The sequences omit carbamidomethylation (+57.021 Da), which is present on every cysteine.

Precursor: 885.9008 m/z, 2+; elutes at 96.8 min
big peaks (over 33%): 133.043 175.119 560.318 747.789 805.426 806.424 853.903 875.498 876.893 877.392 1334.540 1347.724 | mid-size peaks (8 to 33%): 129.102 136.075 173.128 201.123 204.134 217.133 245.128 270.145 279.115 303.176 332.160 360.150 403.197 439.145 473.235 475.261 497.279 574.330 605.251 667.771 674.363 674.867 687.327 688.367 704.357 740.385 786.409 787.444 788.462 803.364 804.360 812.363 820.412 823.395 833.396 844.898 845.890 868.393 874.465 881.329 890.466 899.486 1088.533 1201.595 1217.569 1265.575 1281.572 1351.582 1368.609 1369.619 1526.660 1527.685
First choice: FPSASDM(diox)ESVQGSIQR
Estimated confidence: fairly confident, 90%
Runners-up: none close
PTMs: dioxidation on M7 | Matched intensity: 33% | Measured neutral mass: 1769.787 Da | Order not shown by the fragments: M7-E8, G12-I14
Matched peaks: 175.12 y(1), 217.13 a(2), 245.13 b(2), 303.18 y(2), 332.16 b(3), 403.20 b(4), 560.32 y(5), 605.25 b(6), 688.37 y(6), 787.44 y(7), 803.36 y(15)-H2O++, 812.36 y(15)++, 874.47 y(8), 876.89 parent-H2O++, 877.39 parent-NH3++, 1281.57 y(11), 1351.58 y(12)-NH3, 1368.61 y(12), 1369.62 y(12) iso1, 1526.66 y(14)

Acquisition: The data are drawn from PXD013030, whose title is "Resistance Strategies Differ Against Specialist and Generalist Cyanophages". The sample: organism: Synechococcus; treatment: cyanophage infection. The enzyme used for digestion was trypsin. For these measurements the instrument was Q Exactive and fragmentation was done by HCD.